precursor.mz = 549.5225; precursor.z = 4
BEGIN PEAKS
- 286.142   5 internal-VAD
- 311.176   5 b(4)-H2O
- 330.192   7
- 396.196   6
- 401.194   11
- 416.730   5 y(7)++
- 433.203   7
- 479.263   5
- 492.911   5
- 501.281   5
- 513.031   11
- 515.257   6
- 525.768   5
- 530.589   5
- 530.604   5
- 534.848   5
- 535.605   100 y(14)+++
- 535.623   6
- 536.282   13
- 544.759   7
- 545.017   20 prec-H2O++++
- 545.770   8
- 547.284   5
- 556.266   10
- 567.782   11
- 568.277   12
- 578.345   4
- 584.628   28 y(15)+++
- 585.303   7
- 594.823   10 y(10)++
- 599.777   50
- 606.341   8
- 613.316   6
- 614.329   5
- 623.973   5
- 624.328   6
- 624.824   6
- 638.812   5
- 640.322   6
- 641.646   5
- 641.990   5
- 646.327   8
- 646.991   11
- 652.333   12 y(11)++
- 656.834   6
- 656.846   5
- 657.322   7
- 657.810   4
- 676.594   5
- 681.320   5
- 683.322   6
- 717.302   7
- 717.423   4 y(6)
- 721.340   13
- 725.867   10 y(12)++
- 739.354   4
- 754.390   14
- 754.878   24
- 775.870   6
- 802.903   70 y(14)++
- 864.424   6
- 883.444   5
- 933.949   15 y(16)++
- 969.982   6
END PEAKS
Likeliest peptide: GTVADFPGFDERADAETLRK
P(correct): 90%
Mods: none | Theoretical neutral mass: 2194.0655 Da | Mass error: -2.1 ppm | Matched intensity: 41% | Bond coverage: 8 of 19 | Source protein: Annexin A5 (ANXA5, P81287) | Organism: Bos taurus | Stretches of unproven order: G1-A4, P7-G8, E11-A13, A15-K20

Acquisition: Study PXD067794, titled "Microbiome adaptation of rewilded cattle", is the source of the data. Taxonomy: Bos taurus. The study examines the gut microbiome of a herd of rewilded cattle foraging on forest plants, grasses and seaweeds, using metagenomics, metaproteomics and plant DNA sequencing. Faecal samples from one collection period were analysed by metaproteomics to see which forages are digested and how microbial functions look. The sample was digested using trypsin. The instrument was timsTOF Pro.